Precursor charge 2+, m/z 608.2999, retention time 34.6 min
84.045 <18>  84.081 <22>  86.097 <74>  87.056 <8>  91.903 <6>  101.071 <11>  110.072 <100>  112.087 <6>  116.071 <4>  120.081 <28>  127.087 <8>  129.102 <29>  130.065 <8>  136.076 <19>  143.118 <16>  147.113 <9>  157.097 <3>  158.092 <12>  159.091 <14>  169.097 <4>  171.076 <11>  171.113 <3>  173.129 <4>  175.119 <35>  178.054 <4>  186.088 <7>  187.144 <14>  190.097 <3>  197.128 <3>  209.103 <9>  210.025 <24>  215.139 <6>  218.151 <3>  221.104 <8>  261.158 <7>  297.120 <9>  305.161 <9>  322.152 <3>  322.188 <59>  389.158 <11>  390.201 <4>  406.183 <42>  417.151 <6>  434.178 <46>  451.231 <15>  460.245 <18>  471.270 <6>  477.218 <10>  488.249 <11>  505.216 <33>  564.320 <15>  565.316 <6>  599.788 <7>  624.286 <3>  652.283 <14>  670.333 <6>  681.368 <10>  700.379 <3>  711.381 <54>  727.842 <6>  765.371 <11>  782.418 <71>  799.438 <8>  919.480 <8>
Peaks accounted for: y1 175.12, y2 322.19, y3 451.23, y4 564.32, y5 711.38, y6 782.42, y7 919.48, y7^2+ 460.25, b3 297.12, b4 434.18, b5 505.22, b6 652.28, b7 765.37, y1-17 158.09, y2-17 305.16, b4-17 417.15, a1 84.05, a4 406.18, a5 477.22, a6 624.29, parent-17^2+ 599.79, internal-GQ 186.09, internal-HA 209.10, internal-FI 261.16, internal-FIE 390.20, L/I immonium 86.10, Q immonium 101.07, H immonium 110.07, R-17 immonium 112.09, F immonium 120.08
Match: [Gln->pyro-Glu]-QGQHAFIEFR
P(correct): 99%
Monoisotopic mass: 1214.5833 Da; Share of listed intensity explained: 71%; Order taken from the database: Q1-Q3

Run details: The protease used was trypsin. Instrument: Q Exactive HF (fragmentation by HCD).